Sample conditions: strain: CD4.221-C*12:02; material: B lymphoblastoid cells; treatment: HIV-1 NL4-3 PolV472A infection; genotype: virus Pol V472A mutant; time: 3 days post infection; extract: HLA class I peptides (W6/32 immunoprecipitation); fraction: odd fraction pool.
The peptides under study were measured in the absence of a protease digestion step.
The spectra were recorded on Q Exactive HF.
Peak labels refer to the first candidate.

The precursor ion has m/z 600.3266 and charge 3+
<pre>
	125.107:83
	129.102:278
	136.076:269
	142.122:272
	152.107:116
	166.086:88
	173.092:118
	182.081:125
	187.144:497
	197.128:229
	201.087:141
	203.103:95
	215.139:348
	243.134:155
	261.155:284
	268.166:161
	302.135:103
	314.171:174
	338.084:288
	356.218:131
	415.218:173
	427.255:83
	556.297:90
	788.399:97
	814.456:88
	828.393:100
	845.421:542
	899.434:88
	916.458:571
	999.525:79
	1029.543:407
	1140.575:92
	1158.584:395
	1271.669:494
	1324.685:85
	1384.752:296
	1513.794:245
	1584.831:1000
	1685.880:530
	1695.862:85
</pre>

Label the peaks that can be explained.
129.102 (y1-18), 173.092 (int(TA)), 187.144 (a2), 197.128 (b2-18), 201.087 (int(AE)), 215.139 (b2), 243.134 (int(EI)), 261.155 (y2), 268.166 (b3-18), 302.135 (int(TAE)), 314.171 (int(AEI)), 356.218 (int(EIL)), 415.218 (b4), 427.255 (int(AEIL)), 788.399 (y7), 828.393 (y8-17), 845.421 (y8), 899.434 (y9-17), 916.458 (y9), 1029.543 (y10), 1140.575 (y11-18), 1158.584 (y11), 1271.669 (y12), 1384.752 (y13), 1513.794 (y14), 1584.831 (y15), 1685.880 (y16)

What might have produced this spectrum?
LTAEILELAGNAARDNK - secure, 99%